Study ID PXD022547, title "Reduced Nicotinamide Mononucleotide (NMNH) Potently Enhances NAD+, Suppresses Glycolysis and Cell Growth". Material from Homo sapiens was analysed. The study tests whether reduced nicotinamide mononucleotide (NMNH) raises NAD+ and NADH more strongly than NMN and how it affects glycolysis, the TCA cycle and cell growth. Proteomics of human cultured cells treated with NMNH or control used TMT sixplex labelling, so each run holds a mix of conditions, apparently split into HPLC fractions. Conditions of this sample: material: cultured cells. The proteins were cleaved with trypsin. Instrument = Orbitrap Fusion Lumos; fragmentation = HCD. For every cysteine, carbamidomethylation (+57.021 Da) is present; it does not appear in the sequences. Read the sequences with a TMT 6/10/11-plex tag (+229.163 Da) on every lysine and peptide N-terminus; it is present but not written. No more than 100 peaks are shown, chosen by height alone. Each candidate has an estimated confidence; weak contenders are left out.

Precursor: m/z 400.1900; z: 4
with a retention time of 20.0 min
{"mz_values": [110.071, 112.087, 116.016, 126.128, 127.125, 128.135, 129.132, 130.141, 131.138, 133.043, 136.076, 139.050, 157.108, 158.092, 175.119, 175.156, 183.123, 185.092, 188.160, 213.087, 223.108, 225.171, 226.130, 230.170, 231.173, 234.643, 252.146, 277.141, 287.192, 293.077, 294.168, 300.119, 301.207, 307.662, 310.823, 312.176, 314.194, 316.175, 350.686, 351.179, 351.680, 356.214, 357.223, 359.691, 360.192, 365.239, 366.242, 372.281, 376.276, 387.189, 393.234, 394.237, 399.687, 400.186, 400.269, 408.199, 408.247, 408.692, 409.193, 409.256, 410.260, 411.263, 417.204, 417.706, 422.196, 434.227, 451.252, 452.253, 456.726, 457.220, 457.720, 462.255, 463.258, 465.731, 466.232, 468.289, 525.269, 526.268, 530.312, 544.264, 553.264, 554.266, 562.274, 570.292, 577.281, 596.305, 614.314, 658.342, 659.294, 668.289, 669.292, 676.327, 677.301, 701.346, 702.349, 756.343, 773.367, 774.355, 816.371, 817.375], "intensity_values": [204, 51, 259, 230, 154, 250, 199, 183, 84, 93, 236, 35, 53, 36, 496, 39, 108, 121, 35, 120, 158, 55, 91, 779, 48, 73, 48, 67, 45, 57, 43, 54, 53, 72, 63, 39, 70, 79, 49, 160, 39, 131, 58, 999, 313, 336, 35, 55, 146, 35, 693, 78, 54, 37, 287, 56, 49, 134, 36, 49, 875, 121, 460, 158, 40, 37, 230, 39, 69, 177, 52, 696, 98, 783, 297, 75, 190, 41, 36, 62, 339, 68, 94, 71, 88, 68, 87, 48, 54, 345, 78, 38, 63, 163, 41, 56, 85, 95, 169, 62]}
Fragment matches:
  175.119 y1 +R
  234.643 y3++ +HR
  316.175 y4++ +Y
  359.691 y5++ +S
  417.204 y6++ +D
  465.731 y7++ +P
  310.823 y7+++
  393.234 b1 +Y
  553.264 b2 +C
  668.289 b3 +D
  157.108 y1-H2O
  158.092 y1-NH3
  314.194 y2-NH3
  451.252 y3-NH3
  226.130 y3-NH3++
  614.314 y4-NH3
  307.662 y4-NH3++
  701.346 y5-NH3
  350.686 y5-H2O++
  351.179 y5-NH3++
  816.371 y6-NH3
  408.199 y6-H2O++
  408.692 y6-NH3++
  456.726 y7-H2O++
  457.220 y7-NH3++
  365.239 a1
  525.269 a2
  185.092 int. DP-CO
  213.087 int. DP
  294.168 int. HR
  300.119 int. PDS
  544.264 int. SYHR
  756.343 int. PDSYHR
  110.071 imm(H)
  112.087 imm(R-NH3)
  133.043 imm(C(cam))
  136.076 imm(Y)
  230.170 whole tag
  126.128 tag reporter
  127.125 tag reporter
  128.135 tag reporter
  129.132 tag reporter
  130.141 tag reporter
  131.138 tag reporter
  231.173 whole tag isotope
  351.680 y5-NH3++ isotope
  360.192 y5++ isotope
  366.242 a1 isotope
  394.237 b1 isotope
  409.193 y6-NH3++ isotope
  417.706 y6++ isotope
  452.253 y3-NH3 isotope
  457.720 y7-NH3++ isotope
  466.232 y7++ isotope
  526.268 a2 isotope
  554.266 b2 isotope
  669.292 b3 isotope
  702.349 y5-NH3 isotope
  817.375 y6-NH3 isotope
Candidate: YCDPDSYHRR
Reliability: 0.99
Monoisotopic mass: 1596.7306 Da; Bond coverage: 8 of 9; Protein match: Splicing factor U2AF 65 kDa subunit (U2AF2, P26368); Protein positions: 463-472; Protein's organism: Homo sapiens; Precursor neutral mass: 1596.731 Da